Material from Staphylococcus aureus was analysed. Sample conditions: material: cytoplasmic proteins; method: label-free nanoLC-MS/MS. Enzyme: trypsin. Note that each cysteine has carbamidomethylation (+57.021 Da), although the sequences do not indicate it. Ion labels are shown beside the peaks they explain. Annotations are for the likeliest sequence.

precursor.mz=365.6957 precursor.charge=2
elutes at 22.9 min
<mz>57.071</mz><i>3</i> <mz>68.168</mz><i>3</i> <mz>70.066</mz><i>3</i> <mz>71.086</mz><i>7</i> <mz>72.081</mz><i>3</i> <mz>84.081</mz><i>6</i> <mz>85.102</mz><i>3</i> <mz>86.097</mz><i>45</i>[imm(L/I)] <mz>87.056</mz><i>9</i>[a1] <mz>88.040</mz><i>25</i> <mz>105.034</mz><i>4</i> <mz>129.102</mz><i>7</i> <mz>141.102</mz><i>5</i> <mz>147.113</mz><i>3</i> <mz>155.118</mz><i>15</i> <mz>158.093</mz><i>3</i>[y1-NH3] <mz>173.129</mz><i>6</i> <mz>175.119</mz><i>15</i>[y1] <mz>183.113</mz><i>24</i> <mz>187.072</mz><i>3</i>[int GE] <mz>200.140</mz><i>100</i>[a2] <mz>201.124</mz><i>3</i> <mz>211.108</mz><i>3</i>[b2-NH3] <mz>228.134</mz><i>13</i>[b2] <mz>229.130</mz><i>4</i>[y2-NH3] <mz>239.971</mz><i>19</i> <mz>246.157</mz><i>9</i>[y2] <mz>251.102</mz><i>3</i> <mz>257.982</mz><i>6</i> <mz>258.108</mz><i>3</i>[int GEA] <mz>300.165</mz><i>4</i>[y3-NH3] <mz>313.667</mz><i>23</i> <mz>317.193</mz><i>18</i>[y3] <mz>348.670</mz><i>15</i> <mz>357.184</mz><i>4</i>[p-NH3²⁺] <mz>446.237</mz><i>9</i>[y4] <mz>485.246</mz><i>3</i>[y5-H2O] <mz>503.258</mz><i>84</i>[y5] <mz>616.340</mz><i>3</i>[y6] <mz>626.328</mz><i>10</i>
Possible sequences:
- NLGEAAR	high, 99%
Elemental formula: C29H51N11O11
Monoisotopic mass: 729.3770 Da
Cleavages seen: 6 of 6
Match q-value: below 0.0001
Protein's organism: Staphylococcus aureus